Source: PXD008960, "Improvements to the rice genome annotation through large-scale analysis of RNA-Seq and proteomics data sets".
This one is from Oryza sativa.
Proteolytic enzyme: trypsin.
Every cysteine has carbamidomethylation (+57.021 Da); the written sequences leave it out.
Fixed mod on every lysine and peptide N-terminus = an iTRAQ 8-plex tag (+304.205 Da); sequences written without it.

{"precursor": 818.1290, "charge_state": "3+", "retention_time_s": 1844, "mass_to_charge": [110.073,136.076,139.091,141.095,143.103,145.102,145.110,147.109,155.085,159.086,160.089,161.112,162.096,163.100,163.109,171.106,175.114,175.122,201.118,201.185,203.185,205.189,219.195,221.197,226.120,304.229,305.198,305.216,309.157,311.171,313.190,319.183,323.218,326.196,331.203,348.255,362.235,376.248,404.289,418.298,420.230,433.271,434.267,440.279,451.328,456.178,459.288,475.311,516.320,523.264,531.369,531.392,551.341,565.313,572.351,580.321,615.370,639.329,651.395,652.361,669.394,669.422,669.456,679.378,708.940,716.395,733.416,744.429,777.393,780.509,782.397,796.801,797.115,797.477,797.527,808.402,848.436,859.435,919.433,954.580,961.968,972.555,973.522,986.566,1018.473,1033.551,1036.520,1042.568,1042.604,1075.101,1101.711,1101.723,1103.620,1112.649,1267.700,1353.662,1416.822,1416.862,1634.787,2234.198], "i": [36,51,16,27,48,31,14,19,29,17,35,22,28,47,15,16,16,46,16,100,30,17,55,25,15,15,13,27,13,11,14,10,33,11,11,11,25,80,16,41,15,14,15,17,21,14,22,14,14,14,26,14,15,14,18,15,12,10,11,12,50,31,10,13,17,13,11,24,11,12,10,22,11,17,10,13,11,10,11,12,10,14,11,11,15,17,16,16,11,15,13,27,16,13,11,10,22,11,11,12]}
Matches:
1. AM[Oxidation]GVELDLSDKPAGLGVR	fairly high, 90%
Chemical formula: C92[13C]14H182N28[15N]2O33S | Calculated monoisotopic mass: 2451.3617 Da | Bonds covered: 9 of 17 | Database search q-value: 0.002 | Measured neutral mass: 2451.365 Da | Order not fixed by the main ion series: M2-V4, L6-D7, L8-D10, A13-L15, G16-V17
Peak annotations:
175.122  y1
331.203  y3
572.351  y6
669.394  y7
1101.711  y8
1416.862  y11
708.940  y11++
376.248  b1
679.378  b4
808.402  b5
1036.520  b7
459.288  b2-CH4SO
348.255  a1